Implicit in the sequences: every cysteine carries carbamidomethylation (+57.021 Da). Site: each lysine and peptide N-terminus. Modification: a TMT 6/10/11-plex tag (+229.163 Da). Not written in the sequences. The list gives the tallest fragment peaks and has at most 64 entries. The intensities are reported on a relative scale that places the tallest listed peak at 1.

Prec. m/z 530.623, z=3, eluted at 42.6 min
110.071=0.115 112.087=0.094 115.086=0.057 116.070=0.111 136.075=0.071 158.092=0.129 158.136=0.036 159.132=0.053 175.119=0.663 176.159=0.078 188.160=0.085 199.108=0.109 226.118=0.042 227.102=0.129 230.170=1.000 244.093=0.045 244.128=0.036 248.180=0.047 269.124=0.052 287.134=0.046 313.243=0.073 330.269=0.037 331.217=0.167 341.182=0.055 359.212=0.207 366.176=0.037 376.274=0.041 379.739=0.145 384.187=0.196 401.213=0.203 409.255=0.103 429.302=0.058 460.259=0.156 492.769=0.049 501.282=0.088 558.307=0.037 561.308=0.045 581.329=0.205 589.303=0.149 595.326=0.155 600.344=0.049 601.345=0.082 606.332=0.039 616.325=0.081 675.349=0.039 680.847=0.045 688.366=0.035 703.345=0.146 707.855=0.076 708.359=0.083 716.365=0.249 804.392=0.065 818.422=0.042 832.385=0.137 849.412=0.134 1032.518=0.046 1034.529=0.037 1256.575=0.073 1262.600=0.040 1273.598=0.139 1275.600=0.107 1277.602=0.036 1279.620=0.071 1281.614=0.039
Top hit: ETENEKPER
Posterior probability: 99%
Also possible: nothing close
Mods: only the fixed ones | Molecular formula: C61[13C]8H114N16[15N]2O24 | Monoisotopic mass: 1588.8462 Da | Bond coverage: 7 of 8 | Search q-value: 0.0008 | Species: Homo sapiens | Neutral mass: 1588.847 Da | Residues the ladder does not order: P7-E8
Ion assignments:
imm. R-NH3 112.087
y1-NH3 158.092
y1 175.119
whole tag 230.170
y2-NH3 287.134
a1 331.217
b1 359.212
y4^2 379.739
y3-NH3 384.187
y3 401.213
b2 460.259
y6-NH3^2 492.769
y6^2 501.282
a3 561.308
b3 589.303
b6^2 595.326
int. NEK 601.345
y8^2 616.325
a4 675.349
b4 703.345
a5 804.392
b5 832.385

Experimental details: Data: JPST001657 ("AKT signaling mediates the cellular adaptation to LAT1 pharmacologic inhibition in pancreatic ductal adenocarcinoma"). Origin (species): Homo sapiens. Digestion enzyme: trypsin. Data acquired on Q Exactive.